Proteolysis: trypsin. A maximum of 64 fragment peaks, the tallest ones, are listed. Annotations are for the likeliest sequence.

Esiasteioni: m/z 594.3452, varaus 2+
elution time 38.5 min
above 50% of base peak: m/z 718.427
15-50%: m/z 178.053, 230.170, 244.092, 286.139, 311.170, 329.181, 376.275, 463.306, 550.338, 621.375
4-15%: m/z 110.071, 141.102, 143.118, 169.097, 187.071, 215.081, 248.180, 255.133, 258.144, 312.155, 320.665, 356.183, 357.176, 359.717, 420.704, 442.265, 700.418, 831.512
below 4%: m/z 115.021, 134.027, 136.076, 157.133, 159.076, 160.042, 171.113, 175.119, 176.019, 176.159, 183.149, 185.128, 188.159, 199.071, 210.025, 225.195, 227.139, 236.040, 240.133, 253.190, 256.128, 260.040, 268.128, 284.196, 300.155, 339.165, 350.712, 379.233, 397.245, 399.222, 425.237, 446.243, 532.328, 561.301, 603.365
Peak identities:
376.275,y1
463.306,y2
550.338,y3
621.375,y4
718.427,y5
359.717,y5++
831.512,y6
187.071,b2
244.092,b3
357.176,b4
532.328,y3-H2O
603.365,y4-H2O
700.418,y5-H2O
350.712,y5-H2O++
339.165,b4-H2O
159.076,a2
329.181,a4
141.102,PA-CO internal
143.118,GL-CO internal
169.097,PA internal
171.113,GL internal
256.128,PAS internal
284.196,GLL internal
286.139,DGL internal
399.222,DGLL internal
230.170,tag ion
Peptide: ADGLLPASSK[+229.1629]
ID confidence: 99%
Modified residues: a TMT 6/10/11-plex tag on K10; Chemical formula: C49[13C]4H91N12[15N]O17; Precursor mass error: -0.2 ppm; Intensity explained: 70%; Backbone bonds with an ion: 8 of 9; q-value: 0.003